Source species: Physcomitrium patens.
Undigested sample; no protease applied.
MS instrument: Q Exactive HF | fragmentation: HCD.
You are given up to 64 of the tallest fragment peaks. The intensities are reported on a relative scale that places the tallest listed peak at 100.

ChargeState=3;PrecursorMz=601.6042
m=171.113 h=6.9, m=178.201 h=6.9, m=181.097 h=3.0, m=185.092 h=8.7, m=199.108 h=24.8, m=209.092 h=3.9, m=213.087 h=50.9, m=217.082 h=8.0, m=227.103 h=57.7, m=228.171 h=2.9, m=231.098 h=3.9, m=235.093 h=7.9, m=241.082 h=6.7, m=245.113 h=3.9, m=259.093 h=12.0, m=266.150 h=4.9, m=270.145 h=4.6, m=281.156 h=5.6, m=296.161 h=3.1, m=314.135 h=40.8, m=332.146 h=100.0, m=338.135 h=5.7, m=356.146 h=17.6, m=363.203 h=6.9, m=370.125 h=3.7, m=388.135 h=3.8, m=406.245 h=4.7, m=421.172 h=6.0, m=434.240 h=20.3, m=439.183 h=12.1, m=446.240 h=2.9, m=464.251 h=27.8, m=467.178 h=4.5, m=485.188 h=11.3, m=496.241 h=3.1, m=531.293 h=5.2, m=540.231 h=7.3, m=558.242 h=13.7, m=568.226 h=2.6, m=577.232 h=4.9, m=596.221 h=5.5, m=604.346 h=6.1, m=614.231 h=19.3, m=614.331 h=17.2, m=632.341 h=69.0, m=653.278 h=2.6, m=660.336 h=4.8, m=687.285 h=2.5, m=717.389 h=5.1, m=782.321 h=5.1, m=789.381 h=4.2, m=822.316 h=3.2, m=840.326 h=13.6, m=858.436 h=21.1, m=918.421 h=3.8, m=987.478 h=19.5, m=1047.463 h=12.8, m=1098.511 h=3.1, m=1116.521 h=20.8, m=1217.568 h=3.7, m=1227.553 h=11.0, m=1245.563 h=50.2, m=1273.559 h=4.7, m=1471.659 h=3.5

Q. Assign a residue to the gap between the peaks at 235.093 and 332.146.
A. A gap of 97.053 fits proline (P), residue mass 97.053.

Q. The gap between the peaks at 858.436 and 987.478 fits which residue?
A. The separation is 129.042, consistent with glutamate (E) at residue mass 129.043.

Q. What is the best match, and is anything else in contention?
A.
#1 TPPPAPAPEEEEPEPDT (confidence 99%)

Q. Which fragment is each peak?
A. [(171.113, "a2"), (181.097, "b2-18"), (185.092, "int PD-28"), (199.108, "b2"), (209.092, "int PE-18"), (213.087, "int PD"), (217.082, "y2-18"), (227.103, "int PE"), (231.098, "int EE-28"), (235.093, "y2"), (241.082, "int EE-18"), (259.093, "int EE"), (266.150, "int PPA"), (296.161, "b3"), (314.135, "y3-18"), (332.146, "y3"), (338.135, "int PEE-18"), (356.146, "int PEE"), (363.203, "int PPPA"), (370.125, "int EEE-18"), (388.135, "int EEE"), (434.240, "int PPAPA"), (439.183, "int PEPD"), (446.240, "b5-18"), (464.251, "b5"), (485.188, "int PEEE"), (531.293, "int PPPAPA"), (540.231, "y5-18"), (558.242, "y5"), (604.346, "a7"), (614.231, "int PEEEE"), (614.331, "b7-18"), (632.341, "b7"), (653.278, "int PAPEEE"), (687.285, "y6"), (858.436, "b9"), (987.478, "b10"), (1098.511, "b11-18"), (1116.521, "b11"), (1217.568, "a12"), (1227.553, "b12-18"), (1245.563, "b12"), (1471.659, "b14")]

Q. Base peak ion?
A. m/z 332.146: y3, the last 3 residues (PDT), charge 1+.

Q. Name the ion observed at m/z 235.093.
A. That's y2 at m/z 235.093, in other words the last 2 residues (DT), charge 1+.

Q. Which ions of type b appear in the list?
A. b2, b3, b5, b7, b9, b10, b11, b12 and b14.